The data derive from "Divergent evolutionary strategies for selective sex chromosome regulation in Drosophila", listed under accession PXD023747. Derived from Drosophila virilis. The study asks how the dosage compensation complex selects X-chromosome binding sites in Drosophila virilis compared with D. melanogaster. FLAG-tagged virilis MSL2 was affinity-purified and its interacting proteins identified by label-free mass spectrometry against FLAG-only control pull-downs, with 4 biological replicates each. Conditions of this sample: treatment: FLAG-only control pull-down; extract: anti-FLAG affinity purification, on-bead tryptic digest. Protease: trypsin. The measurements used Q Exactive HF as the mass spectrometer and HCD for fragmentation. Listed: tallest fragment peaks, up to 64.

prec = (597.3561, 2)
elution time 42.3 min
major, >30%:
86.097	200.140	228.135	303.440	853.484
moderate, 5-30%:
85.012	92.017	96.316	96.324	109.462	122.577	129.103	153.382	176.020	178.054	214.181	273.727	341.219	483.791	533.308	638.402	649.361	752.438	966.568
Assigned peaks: y6 752.438, y7 853.484, y8 966.568, y8(2+) 483.791, b2 228.135, b3 341.219, y1-H2O 129.103, a2 200.140, immonium L/I 86.097
Likeliest peptide: NLLTGTKYRK - 90%
Modifications: none
Calculated monoisotopic mass: 1192.6928 Da
Backbone bonds with an ion: 3 of 9
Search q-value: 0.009
Precursor neutral mass: 1192.698 Da
Order not fixed by the main ion series: N1-L2, G5-K10